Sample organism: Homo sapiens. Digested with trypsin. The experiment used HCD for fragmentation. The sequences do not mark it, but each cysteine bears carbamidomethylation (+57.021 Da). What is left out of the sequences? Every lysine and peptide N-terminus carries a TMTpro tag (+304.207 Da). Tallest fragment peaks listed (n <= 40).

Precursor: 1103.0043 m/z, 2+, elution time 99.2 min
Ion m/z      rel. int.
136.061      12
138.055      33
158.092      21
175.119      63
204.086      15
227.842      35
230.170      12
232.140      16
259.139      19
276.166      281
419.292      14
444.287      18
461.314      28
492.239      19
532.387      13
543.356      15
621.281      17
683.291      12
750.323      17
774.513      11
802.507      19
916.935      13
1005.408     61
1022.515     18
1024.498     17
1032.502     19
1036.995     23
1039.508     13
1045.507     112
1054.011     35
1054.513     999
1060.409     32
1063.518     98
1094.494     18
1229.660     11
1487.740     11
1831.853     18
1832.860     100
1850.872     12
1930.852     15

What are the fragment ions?
ion	m/z
y1-NH3	158.092
y1	175.119
y2-NH3	259.139
y2	276.166
b1	461.314
y4	492.239
a2	532.387
b2-NH3	543.356
y5	621.281
y6	750.323
a4	774.513
b4	802.507
y9-H3PO4	1005.408
precursor-H3PO4²⁺	1054.011
precursor-NH3²⁺	1094.494
b14-H3PO4	1831.853

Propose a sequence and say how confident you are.
* RVIENADGS[Phospho]EEETDTR (confidence 0.99)

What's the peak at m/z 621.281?
m/z 621.281 is labelled y5, which refers to the last 5 residues (ETDTR), charge 1+.

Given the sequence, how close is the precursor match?
The expected m/z is 1103.0032, making the error +1.0 ppm.

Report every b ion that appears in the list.
b1 and b4.